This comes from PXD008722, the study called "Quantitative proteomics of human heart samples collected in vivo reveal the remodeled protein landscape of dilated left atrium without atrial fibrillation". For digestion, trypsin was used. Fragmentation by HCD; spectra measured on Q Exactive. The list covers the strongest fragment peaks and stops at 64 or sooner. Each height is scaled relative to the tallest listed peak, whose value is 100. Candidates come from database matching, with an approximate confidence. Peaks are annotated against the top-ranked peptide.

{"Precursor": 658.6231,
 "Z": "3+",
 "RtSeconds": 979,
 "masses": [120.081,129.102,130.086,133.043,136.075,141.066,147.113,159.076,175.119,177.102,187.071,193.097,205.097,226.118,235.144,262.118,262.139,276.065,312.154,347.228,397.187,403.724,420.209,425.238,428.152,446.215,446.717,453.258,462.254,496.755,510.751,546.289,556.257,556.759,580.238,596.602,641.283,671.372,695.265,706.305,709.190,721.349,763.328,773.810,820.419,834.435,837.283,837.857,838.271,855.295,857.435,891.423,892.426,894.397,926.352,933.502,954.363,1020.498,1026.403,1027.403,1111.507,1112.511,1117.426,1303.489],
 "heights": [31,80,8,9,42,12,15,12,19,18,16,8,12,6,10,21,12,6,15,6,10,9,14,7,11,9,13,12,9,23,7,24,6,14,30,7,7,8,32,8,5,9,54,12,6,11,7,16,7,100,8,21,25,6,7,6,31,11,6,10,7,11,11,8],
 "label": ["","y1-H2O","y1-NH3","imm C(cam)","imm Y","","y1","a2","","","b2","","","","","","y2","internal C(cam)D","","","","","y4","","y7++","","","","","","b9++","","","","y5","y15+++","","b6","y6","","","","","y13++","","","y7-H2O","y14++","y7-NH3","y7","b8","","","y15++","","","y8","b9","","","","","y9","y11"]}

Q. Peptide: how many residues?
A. 17 residues long.

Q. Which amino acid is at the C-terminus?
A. K, lysine.

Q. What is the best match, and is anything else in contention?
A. ADLKDKGEYVC(cam)DC(cam)GTDK
Confidence in the match: very high, 99%